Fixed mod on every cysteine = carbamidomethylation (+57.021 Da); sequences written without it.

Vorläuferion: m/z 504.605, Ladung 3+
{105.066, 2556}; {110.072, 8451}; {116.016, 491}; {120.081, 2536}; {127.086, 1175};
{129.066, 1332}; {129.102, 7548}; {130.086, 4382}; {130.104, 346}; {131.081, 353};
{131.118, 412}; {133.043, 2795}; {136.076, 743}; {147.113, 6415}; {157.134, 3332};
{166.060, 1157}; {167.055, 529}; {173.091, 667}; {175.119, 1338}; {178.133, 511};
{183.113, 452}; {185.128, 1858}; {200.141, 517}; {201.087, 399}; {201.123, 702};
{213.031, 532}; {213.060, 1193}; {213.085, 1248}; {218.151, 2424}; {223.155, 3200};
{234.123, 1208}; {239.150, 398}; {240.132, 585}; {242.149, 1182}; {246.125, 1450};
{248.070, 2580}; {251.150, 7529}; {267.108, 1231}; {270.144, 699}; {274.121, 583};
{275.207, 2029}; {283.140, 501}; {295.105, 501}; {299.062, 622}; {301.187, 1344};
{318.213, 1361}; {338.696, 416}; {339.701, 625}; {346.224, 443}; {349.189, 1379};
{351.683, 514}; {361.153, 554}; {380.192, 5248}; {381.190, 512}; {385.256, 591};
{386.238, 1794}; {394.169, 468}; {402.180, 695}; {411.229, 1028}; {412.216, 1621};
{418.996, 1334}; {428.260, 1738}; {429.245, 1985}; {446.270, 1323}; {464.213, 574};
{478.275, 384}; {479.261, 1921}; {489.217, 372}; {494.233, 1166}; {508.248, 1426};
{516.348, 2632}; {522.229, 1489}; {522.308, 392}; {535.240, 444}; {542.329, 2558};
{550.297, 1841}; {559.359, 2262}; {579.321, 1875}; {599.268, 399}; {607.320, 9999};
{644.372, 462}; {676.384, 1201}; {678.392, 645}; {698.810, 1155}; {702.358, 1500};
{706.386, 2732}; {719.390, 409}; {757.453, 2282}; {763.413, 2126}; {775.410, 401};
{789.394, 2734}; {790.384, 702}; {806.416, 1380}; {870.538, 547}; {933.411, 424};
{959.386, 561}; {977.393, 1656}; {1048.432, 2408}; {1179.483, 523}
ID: LHEVAGVSCLQK(carb)K
Conf.: 90%
Molecular formula: C64H110N20O20S | Monoisotopic mass: 1510.7926 Da | Intensity explained: 59% | Backbone bonds with an ion: 11 of 12 | Source protein: SRCR domain-containing protein (DPMN_026702, A0A9D4LTW9) | Species: Dreissena polymorpha | Order not shown by the fragments: L1-H2
Fragment annotation: 607.320 [b6]; 110.072 [imm. H]; 129.102 [y1-H2O]; 251.150 [b2]; 147.113 [y1]; 380.192 [b3]; 130.086 [y1-NH3]; 223.155 [a2]; 133.043 [imm. C(cam)]; 789.394 [y6-NH3]; 706.386 [b7]; 248.070 [int SC]; 542.329 [y4-NH3]; 559.359 [y4]; 429.245 [y3-NH3]; 479.261 [b4]; 579.321 [a6]; 550.297 [b5]; 428.260 [y3-H2O]; 702.358 [y5-NH3]; 246.125 [int CL-CO]; 806.416 [y6]; 318.213 [y2]; 301.187 [y2-NH3]; 129.066 [int AG]; 446.270 [y3]; 267.108 [int HE]; 242.149 [int LQ]; 402.180 [int CLQ]; 678.392 [a7]; 240.132 [b4^2]; 274.121 [int CL]; 361.153 [int SCL]; 351.683 [y5-NH3^2]; 719.390 [y5]; 775.410 [b8-H2O]; 130.104 [y1-H2O+i]

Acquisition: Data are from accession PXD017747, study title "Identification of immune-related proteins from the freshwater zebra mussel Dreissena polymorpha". The material is from Dreissena polymorpha. Digestion enzyme: trypsin. Acquired on Q Exactive HF.